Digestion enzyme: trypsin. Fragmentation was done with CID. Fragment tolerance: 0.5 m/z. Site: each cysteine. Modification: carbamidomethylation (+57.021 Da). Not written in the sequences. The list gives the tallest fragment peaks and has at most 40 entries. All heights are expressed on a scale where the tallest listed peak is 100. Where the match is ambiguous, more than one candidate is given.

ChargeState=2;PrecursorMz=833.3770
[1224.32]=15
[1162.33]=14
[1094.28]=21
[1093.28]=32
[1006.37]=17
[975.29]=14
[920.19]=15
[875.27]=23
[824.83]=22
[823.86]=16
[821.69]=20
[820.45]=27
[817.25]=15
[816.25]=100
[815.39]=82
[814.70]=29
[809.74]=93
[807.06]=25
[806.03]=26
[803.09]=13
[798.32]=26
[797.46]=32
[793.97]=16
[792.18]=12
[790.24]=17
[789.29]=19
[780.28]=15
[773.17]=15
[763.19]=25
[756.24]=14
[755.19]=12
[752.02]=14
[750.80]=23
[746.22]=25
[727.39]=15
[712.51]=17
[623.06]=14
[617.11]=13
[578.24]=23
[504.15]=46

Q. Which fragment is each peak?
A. 504.15 = y4, 617.11 = y5, 746.22 = y6, 875.27 = y7, 1006.37 = y8, 1093.28 = y9, 1224.32 = y10, 920.19 = b8, 1162.33 = b10, 773.17 = b7-18, 763.19 = a7, 1094.28 = y9 M+1

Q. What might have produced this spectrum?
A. ELAQMSMEEIDQNK (0.99)

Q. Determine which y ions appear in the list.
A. y4, y5, y6, y7, y8, y9 and y10.

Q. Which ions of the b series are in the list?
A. b8 and b10.